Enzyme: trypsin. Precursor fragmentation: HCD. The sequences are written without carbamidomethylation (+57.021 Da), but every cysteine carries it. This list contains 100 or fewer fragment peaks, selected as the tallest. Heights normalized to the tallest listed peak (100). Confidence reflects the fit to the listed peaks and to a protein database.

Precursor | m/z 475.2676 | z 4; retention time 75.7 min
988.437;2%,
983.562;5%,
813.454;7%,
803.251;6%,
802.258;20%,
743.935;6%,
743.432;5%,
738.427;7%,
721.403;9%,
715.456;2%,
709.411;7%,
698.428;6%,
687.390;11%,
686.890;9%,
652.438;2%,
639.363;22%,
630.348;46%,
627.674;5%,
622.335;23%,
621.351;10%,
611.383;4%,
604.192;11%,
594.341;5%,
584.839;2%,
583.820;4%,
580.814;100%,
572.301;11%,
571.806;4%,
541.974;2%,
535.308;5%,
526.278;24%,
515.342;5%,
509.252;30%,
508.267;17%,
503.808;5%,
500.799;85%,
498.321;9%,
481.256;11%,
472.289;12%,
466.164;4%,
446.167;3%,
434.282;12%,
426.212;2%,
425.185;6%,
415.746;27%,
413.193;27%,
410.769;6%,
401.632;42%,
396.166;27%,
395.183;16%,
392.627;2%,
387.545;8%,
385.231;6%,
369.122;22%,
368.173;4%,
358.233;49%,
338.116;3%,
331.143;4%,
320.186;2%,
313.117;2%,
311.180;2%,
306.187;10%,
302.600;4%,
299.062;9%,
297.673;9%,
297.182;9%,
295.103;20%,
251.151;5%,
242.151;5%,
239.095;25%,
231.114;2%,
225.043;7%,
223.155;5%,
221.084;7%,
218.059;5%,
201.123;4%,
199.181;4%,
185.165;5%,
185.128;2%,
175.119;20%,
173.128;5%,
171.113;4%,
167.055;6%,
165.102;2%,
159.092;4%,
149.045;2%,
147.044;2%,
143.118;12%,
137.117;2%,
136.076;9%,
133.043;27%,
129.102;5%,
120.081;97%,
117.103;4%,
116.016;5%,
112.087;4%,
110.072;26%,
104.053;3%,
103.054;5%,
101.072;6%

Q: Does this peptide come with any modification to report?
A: Negative.

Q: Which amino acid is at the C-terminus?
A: Residue: arginine (R).

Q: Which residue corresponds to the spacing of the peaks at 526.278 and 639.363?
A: Observed difference: 113.085. Matching residue: leucine or isoleucine (L/I). Residue mass: 113.084.

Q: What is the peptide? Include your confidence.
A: QFHIIVCGLDSIIARR - 99%

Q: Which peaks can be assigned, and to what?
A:
y1: 175.12
y4: 515.34
y6: 715.46
y6(2+): 358.23
y7(2+): 415.75
y8(2+): 472.29
y9(2+): 500.80
y10(2+): 580.81
y10(3+): 387.55
y11(2+): 630.35
y12(2+): 686.89
y13(2+): 743.43
b3: 413.19
b4: 526.28
b5: 639.36
b5(2+): 320.19
b6: 738.43
y3-NH3: 385.23
y6-NH3: 698.43
y7-NH3: 813.45
y9-NH3: 983.56
y10-H2O(2+): 571.81
y10-NH3(2+): 572.30
b3-H2O: 395.18
b3-NH3: 396.17
b4-H2O: 508.27
b4-NH3: 509.25
b5-H2O: 621.35
b5-NH3: 622.34
b5-H2O(2+): 311.18
b6-NH3: 721.40
a1: 101.07
int GL-CO: 143.12
int GL: 171.11
int SI-CO: 173.13
int IA: 185.13
int SI: 201.12
int CG: 218.06
int HI-CO: 223.16
int HI: 251.15
int CGL: 331.14
int CGLD: 446.17
immonium H: 110.07
immonium R-NH3: 112.09
immonium F: 120.08
immonium C(cam): 133.04
y12(2+) 13C: 687.39
y13(2+) 13C: 743.94

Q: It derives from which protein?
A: NEDD8-activating enzyme E1 catalytic subunit (UBA3, Q8TBC4), residues 158 to 173.

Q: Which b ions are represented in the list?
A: b3, b4, b5 and b6.

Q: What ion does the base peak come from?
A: m/z 580.814: y10(2+), the last 10 residues (CGLDSIIARR), charge 2+.